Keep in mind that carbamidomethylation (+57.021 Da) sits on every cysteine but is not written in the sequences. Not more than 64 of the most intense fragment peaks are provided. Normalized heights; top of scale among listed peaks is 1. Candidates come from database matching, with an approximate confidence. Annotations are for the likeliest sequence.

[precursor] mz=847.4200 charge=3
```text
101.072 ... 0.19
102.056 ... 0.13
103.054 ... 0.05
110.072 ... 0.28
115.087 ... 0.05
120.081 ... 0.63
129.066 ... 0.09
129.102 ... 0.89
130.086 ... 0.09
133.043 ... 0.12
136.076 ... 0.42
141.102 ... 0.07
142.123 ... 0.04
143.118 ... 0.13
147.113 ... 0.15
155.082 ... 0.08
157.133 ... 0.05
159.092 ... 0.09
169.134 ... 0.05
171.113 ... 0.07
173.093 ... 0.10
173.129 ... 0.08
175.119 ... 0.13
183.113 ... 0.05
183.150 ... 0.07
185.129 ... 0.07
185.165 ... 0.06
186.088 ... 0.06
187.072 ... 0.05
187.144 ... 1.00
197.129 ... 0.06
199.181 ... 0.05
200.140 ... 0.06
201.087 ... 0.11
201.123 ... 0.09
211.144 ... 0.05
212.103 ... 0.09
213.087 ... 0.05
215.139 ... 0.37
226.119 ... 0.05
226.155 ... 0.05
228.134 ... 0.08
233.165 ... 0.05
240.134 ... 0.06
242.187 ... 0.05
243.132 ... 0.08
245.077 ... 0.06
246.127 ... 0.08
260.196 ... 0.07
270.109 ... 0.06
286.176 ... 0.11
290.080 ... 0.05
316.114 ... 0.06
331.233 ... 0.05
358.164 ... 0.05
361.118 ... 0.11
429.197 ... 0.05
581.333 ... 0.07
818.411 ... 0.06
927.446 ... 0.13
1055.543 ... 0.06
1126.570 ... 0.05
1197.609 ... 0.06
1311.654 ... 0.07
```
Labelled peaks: 102.056 is imm. E, 129.102 is y1-H2O, 130.086 is y1-NH3, 133.043 is imm. C(cam), 136.076 is imm. Y, 147.113 is y1, 187.144 is a2, 197.129 is b2-H2O, 215.139 is b2, 242.187 is y2-H2O, 260.196 is y2, 286.176 is b3, 316.114 is ADE internal, 331.233 is y3, 358.164 is DEL internal, 361.118 is AEC internal, 429.197 is LADE internal, 581.333 is y5, 927.446 is y9, 1055.543 is y10, 1126.570 is y11, 1197.609 is y12, 1311.654 is y13
Rank 1: TIAECLADELINAAKGSSN[Deamidated]SYAIK, 0.90
Modifications: deamidation on N19 | Chemical formula: C108H178N28O40S | Calculated mass: 2539.2476 Da | Precursor error: -3.7 ppm | Matched intensity: 53% | Bonds covered: 11 of 23 | Source protein: Small ribosomal subunit protein uS7 (RPS5, P46782) | Protein positions: 168-191 | Precursor neutral mass: 2539.238 Da | Order not shown by the fragments: T1-I2, E4-I11, G16-N19, S20-Y21

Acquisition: Taxonomy: Homo sapiens. The sample: material: peripheral blood mononuclear cells; treatment: inflammatory stimulation plus dexamethasone; extract: nuclear proteins; method: Q Exactive LC-MS/MS. enzyme=trypsin. Peptide fragmentation: HCD.